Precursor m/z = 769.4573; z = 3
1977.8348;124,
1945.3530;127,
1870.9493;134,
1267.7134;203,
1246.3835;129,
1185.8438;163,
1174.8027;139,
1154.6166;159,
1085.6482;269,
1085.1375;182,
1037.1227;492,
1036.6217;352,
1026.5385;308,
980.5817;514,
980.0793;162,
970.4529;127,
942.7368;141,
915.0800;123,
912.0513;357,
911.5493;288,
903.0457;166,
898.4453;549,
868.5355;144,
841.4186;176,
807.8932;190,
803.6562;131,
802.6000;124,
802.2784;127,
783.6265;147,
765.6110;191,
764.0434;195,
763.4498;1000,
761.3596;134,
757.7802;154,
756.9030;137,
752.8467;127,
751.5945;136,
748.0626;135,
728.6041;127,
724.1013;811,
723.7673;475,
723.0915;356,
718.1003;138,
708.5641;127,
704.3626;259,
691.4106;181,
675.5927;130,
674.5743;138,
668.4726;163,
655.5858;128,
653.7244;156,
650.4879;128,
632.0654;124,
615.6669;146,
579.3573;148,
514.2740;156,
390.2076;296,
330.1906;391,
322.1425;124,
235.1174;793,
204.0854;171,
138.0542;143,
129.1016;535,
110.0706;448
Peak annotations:
imm(H): 110.0706
b2: 235.1174
b3-H2O: 330.1906
y3: 390.2076
y17+++: 653.7244
y18+++: 691.4106
y6: 704.3626
y19+++: 723.7673
y19+++ iso1: 724.1013
precursor-H2O+++: 763.4498
y7: 841.4186
y8: 898.4453
y16-NH3++: 903.0457
y16++: 911.5493
y16++ iso1: 912.0513
y17++: 980.0793
y9: 1026.5385
y18++: 1036.6217
y18++ iso1: 1037.1227
y19++: 1085.1375
y19++ iso1: 1085.6482
y11: 1267.7134
Possible sequences:
- HPLHSKIIIIKKGHAKDSQR (99%)
Formula: C103H176N34O26
Monoisotopic mass: 2305.3495 Da
Matched intensity: 55%
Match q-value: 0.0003
From protein: Insulin-like growth factor-binding protein 3 (IGFBP3, P17936)
Location: 166-185
Neutral mass: 2305.350 Da

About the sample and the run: The sample originates from Homo sapiens. HLA class I (W6/32) and class II (Tü39, L243) peptide complexes immunoaffinity purified from tissue; peptides analysed by reversed-phase nanoLC-MS/MS on LTQ Orbitrap, five technical replicates per sample; Proteome Discoverer search, unspecific cleavage, 5% FDR. Recorded for this sample: material: tumor tissue; clinical group: clear cell renal cell carcinoma; extract: HLA class II peptides (Tü39 and L243 immunoprecipitation). No enzymatic digestion preceded the measurement of these peptides. Peptides were fragmented with HCD and the spectra were recorded on LTQ Orbitrap.